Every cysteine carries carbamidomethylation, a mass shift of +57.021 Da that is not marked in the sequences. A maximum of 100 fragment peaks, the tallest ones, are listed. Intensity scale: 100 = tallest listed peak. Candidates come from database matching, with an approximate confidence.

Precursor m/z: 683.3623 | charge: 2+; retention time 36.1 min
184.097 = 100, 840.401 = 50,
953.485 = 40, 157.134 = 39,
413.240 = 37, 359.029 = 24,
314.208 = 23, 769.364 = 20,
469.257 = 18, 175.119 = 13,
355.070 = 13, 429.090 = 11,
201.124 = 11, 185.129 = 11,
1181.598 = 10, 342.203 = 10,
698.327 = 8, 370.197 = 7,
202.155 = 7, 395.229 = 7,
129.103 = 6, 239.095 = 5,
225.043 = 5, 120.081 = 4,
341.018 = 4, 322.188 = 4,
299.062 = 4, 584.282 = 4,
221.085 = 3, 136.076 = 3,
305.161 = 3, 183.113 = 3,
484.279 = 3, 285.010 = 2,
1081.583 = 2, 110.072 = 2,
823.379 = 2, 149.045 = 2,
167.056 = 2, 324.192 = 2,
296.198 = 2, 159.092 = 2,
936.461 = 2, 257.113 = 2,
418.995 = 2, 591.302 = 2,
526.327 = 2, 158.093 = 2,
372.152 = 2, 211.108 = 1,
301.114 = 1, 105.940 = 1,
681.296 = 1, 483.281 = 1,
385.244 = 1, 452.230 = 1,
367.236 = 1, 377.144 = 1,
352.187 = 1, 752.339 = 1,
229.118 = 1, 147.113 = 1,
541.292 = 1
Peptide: AIK[Succinyl]LAANDFFR (99%)
PTMs: succinylation on K3 | Chemical formula: C63H96N16O18 | Precursor error: +0.9 ppm | Explained intensity: 57% | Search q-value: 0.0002 | Precursor neutral mass: 1364.710 Da | Order taken from the database: A1-I2
Identified fragments:
120.08,Imm-F
157.13,a2
158.09,y1-NH3
175.12,y1
185.13,b2
301.11,int AND
305.16,y2-NH3
314.21,int IK[Succinyl]-CO
322.19,y2
342.20,int IK[Succinyl]
372.15,int AAND
377.14,int NDF
385.24,a3
395.23,b3-H2O
413.24,b3
452.23,y3-NH3
469.26,y3
484.28,int K[Succinyl]LAA
526.33,b4
584.28,y4
591.30,y9^2
681.30,y5-NH3
698.33,y5
752.34,y6-NH3
769.36,y6
823.38,y7-NH3
840.40,y7
936.46,y8-NH3
953.49,y8
1181.60,y9

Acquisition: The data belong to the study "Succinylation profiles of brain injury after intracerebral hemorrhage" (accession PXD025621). The sample was prepared from Mus musculus. Brain tissue lysed in urea buffer with nicotinamide and trichostatin A, trypsin-digested, succinyllysine peptides enriched with antibody beads, C18 ZipTip desalting; EASY-nLC 1200 reverse-phase gradient, Q Exactive HF(-X) data-dependent HCD, label-free quantification. Proteolysis: trypsin. Spectra from Q Exactive HF, fragmentation method HCD.